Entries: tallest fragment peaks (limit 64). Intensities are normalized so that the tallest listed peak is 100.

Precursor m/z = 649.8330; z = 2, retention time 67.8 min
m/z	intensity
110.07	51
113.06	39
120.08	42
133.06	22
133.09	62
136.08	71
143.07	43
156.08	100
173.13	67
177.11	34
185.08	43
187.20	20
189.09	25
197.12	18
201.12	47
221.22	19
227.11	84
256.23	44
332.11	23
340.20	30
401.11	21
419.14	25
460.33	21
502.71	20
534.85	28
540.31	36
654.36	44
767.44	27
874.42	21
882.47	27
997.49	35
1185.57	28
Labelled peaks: 156.08 (y1) | 227.11 (y2) | 340.20 (y3) | 540.31 (y5) | 654.36 (y6) | 767.44 (y7) | 882.47 (y8) | 997.49 (y9) | 1185.57 (y11) | 201.12 (b2) | 173.13 (a2) | 110.07 (imm H)
Peptide call: LSTDDLNSLIAH (99%)
Modifications: none
Elemental formula: C55H91N15O21
Precursor error: +0.0 ppm
Explained intensity: 47%
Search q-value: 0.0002
From protein: MICOS complex subunit MIC60 (IMMT, Q16891)
Location: 396-407
Neutral mass: 1297.651 Da
Residues the ladder does not order: S8-L9

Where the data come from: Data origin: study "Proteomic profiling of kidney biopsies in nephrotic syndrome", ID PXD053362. Derived from Homo sapiens. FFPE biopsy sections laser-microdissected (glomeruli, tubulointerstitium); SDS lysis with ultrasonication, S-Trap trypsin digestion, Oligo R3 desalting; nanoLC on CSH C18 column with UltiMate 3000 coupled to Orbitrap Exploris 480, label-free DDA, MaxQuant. Conditions of this sample: material: laser-microdissected kidney biopsy tissue (FFPE); clinical group: idiopathic nephrotic syndrome. The peptides come from proteins digested with trypsin. Instrument: Orbitrap Exploris 480 (fragmentation by HCD).